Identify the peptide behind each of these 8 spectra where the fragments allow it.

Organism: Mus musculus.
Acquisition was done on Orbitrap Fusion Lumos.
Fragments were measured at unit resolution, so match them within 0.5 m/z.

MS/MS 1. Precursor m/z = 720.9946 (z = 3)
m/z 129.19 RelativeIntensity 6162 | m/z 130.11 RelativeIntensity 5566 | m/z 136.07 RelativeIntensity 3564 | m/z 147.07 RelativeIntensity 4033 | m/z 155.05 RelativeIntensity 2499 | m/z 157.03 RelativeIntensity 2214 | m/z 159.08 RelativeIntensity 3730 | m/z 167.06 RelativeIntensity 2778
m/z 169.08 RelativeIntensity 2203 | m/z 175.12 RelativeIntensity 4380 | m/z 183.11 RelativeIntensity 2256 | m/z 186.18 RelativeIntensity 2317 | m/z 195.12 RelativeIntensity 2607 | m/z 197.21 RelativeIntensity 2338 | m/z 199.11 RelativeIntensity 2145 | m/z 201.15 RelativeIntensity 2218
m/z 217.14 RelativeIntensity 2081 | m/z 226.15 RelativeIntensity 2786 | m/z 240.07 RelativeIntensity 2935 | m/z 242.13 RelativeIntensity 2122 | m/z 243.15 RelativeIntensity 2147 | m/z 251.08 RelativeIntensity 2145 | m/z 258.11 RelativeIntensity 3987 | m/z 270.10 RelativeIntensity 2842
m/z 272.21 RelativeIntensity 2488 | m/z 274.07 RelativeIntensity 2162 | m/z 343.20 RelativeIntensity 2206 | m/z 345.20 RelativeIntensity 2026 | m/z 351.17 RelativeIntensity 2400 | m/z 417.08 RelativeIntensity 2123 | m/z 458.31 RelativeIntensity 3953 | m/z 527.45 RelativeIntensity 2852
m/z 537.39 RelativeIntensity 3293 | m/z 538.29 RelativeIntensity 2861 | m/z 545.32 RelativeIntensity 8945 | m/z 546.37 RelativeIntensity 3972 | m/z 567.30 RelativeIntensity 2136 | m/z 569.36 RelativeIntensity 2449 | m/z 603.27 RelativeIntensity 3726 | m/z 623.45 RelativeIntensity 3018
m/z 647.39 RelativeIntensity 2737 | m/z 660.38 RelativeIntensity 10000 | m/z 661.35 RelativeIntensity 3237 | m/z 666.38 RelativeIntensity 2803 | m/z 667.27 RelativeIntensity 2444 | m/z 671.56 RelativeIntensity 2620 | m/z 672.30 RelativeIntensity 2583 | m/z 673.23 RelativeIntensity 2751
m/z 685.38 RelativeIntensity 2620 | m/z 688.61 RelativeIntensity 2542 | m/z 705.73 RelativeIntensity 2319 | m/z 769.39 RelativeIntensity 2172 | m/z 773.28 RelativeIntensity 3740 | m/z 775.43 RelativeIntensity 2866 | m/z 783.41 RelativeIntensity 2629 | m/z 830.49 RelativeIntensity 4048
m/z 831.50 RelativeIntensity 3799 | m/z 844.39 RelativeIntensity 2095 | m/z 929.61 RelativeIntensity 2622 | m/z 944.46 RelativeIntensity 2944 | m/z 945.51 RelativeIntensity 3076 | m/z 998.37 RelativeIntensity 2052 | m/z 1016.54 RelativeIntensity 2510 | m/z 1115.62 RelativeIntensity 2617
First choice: KGS(ph)MISVMSSEGNIDSPVSR (prob. 85%); else KGSMIS(ph)VMSSEGNIDSPVSR (prob. 15%)
Same sequence; the site is what is uncertain.
Monoisotopic mass: 2159.9592 Da | Taxon: Mus musculus | Order taken from the database: K1-G2, S3-V7, M8-S10, G12-N13, P17-S19
Marked peaks under the best match: 169.08 is b2-NH3+, 175.12 is y1+, 186.18 is b2+, 343.20 is y3-H2O+ or b7-H3PO4++, 458.31 is y4+, 537.39 is y10++, 545.32 is y5+, 546.37 is y5+ 13C, 660.38 is y6+, 661.35 is y6+ 13C, 685.38 is b7-H3PO4+, 688.61 is precursor-H3PO4+++, 773.28 is y7+, 783.41 is b7+, 944.46 is y9+

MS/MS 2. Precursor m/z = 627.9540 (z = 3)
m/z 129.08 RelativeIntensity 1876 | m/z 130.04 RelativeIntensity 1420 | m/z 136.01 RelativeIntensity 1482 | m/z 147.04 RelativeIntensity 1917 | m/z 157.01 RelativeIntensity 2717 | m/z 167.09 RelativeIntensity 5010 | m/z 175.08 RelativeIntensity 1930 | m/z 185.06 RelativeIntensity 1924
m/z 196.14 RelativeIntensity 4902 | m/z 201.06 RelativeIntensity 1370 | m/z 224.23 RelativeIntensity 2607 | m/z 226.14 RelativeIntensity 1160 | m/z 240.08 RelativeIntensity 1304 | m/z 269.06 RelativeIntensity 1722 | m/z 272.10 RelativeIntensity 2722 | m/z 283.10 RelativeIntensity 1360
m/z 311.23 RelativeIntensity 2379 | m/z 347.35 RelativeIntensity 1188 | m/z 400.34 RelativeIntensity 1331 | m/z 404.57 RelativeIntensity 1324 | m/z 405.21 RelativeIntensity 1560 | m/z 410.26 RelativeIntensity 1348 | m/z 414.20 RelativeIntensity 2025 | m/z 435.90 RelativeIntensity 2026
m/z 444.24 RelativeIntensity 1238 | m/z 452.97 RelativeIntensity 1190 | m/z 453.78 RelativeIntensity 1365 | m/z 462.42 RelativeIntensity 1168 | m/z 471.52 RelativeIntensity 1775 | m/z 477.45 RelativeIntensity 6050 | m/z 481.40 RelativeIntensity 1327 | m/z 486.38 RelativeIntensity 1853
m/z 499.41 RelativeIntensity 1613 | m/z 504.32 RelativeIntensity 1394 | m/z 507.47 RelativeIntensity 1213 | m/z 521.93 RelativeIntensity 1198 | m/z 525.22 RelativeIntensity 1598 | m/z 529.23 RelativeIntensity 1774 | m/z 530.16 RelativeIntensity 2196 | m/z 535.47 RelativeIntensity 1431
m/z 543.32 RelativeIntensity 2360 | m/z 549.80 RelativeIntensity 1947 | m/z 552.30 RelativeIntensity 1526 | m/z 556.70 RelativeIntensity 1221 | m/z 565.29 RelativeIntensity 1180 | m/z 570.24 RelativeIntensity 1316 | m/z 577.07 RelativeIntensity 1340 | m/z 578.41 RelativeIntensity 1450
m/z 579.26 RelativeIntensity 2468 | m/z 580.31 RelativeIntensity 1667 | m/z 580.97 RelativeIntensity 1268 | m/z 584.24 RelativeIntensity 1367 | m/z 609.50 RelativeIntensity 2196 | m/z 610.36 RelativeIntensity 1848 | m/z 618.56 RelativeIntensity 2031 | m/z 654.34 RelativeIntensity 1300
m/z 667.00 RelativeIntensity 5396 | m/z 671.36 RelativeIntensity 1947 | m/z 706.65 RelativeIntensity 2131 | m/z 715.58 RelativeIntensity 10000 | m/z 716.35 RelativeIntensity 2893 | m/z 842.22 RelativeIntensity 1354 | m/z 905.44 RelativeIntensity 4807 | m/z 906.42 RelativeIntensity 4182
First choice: TS(ph)PSPPTQTPHQEAAPR (prob. 70%); else TSPS(ph)PPTQTPHQEAAPR (prob. 20%); else T(ph)SPSPPTQTPHQEAAPR (prob. 5%)
Same sequence; the site is what is uncertain.
Taxon: Mus musculus
Marked peaks under the best match: 175.08 is y1+, 269.06 is b2+, 272.10 is y2+, 414.20 is y4+, 477.45 is y13+++, 525.22 is y5-H2O+, 543.32 is y5+, 618.56 is y11++, 667.00 is y12++, 671.36 is y6+, 715.58 is y13++, 905.44 is y8+

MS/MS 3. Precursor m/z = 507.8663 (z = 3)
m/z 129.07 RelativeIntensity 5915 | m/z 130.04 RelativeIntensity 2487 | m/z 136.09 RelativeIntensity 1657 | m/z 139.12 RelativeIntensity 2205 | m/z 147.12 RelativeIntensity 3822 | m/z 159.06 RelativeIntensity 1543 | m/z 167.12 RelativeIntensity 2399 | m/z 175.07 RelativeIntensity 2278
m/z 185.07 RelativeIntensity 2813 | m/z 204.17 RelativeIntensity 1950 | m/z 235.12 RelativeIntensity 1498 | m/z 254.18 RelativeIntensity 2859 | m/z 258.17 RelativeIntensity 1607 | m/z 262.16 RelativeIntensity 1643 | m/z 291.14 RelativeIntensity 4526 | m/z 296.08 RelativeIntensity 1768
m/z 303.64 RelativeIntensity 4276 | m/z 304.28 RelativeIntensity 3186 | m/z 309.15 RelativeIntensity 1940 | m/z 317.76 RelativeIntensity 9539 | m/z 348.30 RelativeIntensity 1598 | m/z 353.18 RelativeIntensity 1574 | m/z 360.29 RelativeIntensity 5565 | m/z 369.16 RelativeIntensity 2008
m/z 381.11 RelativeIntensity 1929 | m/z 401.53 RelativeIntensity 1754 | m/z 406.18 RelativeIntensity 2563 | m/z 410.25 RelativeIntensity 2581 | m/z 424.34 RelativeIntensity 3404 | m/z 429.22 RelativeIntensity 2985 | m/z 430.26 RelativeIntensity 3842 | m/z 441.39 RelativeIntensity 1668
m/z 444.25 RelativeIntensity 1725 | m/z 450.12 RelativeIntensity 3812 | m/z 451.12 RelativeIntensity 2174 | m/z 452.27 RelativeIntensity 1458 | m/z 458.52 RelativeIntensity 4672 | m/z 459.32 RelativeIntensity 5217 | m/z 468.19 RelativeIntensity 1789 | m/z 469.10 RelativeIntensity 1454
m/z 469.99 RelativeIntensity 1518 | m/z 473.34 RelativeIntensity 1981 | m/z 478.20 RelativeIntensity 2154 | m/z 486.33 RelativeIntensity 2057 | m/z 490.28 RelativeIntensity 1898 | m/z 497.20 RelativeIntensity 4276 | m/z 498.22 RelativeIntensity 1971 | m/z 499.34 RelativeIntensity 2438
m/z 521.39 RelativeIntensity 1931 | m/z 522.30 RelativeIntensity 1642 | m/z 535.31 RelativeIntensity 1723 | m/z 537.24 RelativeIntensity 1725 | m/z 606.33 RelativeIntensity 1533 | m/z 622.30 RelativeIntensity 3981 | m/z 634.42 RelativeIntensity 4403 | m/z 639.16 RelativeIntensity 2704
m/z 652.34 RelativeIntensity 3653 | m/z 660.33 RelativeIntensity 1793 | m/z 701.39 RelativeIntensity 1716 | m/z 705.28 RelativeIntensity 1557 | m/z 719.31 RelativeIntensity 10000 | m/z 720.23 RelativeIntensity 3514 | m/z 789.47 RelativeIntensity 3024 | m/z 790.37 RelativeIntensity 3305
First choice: S(ph)PSGGEHAPSEDSGK (prob. 85%); else SPS(ph)GGEHAPSEDSGK (prob. 15%)
Same sequence; the site is what is uncertain.
Monoisotopic mass: 1520.5780 Da | Taxon: Mus musculus | Order taken from the database: S1-H7
Marked peaks under the best match: 129.07 is y1-H2O+, 147.12 is y1+, 167.12 is b2-H3PO4+, 204.17 is y2+, 254.18 is b3-H3PO4+, 291.14 is y3+, 317.76 is b7-H3PO4++, 353.18 is b8-H3PO4++ or y10+++, 360.29 is y7++, 381.11 is a4+, 406.18 is y4+, 497.20 is b6-H3PO4+, 535.31 is y5+, 622.30 is y6+, 705.28 is b8-H3PO4+, 719.31 is y7+, 720.23 is y7+ 13C, 790.37 is y8+

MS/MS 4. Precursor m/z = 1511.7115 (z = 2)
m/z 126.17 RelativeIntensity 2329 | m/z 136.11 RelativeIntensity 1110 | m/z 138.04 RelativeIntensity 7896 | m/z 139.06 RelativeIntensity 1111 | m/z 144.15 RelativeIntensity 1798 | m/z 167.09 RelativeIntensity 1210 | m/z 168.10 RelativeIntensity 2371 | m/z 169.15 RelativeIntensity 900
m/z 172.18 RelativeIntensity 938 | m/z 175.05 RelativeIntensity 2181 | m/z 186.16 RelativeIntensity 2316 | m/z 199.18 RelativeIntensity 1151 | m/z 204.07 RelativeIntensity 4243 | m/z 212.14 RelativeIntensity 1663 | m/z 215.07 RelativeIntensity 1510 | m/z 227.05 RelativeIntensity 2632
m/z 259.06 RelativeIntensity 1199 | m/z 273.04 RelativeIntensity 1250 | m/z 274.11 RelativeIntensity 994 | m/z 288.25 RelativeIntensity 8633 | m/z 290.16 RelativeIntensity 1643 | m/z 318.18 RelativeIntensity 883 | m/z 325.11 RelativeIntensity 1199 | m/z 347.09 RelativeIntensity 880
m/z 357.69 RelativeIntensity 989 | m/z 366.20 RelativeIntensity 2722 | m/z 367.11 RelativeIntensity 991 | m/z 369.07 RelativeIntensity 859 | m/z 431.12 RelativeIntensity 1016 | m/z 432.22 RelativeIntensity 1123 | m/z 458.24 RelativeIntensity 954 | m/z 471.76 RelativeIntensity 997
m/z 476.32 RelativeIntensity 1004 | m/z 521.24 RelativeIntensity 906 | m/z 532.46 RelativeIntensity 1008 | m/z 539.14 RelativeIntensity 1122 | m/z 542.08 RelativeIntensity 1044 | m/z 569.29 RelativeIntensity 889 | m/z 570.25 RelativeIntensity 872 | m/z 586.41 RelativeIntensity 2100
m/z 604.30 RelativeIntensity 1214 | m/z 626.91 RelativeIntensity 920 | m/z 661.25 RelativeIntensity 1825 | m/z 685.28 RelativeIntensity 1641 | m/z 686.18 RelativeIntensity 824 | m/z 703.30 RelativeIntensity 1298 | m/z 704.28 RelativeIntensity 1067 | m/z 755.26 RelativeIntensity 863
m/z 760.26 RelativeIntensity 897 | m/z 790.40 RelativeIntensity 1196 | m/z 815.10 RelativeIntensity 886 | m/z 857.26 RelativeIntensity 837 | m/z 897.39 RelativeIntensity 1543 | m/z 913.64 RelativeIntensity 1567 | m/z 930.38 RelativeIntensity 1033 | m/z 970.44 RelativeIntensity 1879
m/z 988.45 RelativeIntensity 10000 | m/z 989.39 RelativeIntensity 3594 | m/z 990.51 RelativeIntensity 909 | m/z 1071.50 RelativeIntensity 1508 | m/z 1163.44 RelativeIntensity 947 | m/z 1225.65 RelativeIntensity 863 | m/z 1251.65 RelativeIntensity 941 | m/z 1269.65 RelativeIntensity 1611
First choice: none found

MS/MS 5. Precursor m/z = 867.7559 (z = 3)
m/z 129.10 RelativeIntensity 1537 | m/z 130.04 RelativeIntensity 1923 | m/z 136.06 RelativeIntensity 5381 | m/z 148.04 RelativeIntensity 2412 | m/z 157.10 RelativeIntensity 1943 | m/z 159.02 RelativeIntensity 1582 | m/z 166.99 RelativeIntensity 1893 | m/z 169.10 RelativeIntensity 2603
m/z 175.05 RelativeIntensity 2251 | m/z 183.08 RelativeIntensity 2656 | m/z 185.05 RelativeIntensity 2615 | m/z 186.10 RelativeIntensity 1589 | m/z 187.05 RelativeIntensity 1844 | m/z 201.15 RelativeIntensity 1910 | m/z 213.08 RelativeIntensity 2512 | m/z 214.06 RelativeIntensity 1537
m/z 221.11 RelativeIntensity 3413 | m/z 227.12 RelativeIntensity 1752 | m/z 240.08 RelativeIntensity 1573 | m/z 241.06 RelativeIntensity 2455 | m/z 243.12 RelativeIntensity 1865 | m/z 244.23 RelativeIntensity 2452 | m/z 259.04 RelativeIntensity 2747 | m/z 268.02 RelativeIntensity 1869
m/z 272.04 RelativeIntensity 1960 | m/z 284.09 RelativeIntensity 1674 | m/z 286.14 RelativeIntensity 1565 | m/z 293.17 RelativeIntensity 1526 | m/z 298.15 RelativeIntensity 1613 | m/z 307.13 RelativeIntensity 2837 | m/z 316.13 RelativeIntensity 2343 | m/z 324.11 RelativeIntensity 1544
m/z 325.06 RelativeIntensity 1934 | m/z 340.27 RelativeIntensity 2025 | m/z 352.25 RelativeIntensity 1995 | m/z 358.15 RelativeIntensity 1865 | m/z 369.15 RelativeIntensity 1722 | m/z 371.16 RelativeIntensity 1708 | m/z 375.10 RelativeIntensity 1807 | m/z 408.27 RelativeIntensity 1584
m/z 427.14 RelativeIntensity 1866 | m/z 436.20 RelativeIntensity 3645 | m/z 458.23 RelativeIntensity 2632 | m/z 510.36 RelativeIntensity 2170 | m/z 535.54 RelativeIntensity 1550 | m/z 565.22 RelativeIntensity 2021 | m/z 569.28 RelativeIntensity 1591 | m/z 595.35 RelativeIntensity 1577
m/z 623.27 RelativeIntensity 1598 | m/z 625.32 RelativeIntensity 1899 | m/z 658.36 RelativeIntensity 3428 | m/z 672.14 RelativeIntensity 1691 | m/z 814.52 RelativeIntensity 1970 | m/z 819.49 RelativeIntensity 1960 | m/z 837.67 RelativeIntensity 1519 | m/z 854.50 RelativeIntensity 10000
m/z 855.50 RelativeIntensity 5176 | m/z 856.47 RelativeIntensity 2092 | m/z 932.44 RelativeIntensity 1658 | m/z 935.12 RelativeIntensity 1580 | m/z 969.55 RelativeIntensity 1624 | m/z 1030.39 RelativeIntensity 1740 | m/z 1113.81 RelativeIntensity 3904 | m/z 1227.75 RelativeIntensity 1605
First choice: no confident match

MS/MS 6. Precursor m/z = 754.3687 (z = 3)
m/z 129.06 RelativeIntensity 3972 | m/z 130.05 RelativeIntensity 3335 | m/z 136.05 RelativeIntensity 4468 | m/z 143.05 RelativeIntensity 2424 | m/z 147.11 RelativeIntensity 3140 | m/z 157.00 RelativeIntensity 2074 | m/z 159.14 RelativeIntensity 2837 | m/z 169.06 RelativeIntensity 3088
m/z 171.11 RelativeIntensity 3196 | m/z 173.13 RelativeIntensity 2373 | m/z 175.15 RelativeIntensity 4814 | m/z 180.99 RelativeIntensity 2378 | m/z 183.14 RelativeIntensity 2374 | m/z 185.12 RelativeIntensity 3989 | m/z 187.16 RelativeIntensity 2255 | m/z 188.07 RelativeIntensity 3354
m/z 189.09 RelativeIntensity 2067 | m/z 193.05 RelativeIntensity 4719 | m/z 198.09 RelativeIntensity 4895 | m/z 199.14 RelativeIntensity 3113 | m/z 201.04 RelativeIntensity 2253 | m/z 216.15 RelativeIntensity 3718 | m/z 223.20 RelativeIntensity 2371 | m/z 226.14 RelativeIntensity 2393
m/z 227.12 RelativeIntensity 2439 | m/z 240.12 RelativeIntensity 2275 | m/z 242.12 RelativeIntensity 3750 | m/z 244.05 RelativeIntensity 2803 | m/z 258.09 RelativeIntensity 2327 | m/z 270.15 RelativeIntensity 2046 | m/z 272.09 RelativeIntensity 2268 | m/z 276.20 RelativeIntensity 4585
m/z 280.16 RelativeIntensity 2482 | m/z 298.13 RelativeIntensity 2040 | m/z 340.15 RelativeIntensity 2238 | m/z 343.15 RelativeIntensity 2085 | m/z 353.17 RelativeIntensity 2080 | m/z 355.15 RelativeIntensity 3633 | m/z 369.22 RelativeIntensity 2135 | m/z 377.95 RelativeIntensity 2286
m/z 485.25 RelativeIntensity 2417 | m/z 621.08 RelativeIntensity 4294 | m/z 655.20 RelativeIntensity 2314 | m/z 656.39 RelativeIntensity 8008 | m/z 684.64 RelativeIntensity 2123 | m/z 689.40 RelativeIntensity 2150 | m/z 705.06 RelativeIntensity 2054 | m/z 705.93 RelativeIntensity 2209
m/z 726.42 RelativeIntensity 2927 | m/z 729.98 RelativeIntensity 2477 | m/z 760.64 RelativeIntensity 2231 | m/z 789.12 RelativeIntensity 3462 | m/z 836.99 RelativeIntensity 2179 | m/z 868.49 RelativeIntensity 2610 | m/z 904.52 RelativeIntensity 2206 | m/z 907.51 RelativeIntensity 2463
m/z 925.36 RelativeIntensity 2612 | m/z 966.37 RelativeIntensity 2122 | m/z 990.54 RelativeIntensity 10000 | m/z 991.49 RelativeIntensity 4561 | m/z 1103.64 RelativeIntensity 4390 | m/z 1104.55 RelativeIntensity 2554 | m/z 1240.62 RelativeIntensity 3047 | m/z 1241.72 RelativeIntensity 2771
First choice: no reliable match

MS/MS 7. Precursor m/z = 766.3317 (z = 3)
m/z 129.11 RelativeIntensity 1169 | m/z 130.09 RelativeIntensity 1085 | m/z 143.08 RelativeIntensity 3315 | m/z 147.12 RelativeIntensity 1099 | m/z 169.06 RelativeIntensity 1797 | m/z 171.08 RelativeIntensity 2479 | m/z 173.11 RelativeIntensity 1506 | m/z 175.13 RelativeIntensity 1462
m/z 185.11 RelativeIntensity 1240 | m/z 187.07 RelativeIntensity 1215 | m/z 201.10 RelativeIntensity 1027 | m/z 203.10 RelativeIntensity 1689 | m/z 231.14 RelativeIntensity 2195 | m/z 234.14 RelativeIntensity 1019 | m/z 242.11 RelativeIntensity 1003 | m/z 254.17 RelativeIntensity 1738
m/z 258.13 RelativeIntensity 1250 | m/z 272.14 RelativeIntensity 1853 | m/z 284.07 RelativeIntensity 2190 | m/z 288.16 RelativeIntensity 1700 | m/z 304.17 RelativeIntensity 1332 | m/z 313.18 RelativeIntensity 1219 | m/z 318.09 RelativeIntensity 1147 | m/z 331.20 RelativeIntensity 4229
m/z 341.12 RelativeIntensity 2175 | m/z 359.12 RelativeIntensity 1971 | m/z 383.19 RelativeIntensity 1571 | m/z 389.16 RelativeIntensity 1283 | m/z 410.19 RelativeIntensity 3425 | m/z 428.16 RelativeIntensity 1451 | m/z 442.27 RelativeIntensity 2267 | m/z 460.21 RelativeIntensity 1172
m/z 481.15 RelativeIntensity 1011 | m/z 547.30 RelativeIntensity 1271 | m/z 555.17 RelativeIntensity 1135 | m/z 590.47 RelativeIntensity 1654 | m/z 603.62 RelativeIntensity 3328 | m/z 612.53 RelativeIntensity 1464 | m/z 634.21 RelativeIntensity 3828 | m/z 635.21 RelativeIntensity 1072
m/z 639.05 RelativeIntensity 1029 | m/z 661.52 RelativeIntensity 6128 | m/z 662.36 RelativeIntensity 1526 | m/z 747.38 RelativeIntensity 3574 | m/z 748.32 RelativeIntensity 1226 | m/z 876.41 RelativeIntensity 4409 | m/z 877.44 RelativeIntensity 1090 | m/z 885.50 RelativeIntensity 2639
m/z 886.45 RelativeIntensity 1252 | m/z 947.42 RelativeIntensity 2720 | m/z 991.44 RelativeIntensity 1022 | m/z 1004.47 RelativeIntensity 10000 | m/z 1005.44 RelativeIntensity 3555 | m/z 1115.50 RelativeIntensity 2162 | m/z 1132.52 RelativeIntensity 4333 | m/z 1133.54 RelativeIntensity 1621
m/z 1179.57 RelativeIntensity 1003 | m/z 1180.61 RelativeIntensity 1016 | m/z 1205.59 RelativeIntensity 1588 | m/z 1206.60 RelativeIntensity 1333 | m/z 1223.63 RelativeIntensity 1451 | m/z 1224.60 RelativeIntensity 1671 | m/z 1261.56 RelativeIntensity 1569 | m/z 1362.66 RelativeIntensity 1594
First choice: not identified

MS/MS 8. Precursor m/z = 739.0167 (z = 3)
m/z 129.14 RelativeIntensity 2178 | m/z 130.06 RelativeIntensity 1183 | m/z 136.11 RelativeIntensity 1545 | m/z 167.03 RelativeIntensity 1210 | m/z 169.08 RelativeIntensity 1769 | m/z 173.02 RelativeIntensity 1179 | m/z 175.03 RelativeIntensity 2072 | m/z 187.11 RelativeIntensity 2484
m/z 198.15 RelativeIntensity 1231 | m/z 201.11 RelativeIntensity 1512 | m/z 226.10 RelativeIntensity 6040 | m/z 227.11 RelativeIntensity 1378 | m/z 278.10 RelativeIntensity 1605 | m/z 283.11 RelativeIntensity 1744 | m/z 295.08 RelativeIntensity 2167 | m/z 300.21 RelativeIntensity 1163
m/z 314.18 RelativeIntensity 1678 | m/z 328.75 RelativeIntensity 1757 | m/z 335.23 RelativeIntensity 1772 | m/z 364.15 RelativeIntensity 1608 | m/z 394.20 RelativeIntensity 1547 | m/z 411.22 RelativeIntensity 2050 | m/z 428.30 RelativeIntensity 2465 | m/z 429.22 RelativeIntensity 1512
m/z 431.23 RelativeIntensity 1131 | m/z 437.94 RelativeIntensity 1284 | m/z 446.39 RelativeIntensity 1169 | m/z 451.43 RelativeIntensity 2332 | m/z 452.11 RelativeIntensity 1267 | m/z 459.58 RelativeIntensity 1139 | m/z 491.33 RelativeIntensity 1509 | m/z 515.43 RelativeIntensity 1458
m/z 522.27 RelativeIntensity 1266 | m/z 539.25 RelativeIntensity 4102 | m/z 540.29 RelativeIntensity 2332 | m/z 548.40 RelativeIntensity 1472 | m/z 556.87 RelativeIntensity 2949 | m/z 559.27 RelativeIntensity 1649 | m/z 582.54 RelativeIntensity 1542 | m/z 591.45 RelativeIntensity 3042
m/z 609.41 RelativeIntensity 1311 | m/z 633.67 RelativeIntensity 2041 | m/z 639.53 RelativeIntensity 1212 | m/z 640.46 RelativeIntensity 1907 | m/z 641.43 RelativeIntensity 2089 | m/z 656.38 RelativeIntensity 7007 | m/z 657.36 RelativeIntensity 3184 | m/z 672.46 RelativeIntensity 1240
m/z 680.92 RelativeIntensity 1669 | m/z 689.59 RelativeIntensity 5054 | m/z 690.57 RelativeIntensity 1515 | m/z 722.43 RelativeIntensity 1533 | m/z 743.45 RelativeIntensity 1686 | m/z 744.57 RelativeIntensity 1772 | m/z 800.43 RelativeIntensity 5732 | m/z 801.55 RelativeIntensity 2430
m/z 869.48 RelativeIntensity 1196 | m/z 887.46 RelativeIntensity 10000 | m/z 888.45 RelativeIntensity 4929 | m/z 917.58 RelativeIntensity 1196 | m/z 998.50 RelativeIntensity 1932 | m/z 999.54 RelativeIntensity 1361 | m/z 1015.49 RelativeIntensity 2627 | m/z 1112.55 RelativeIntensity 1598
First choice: unidentified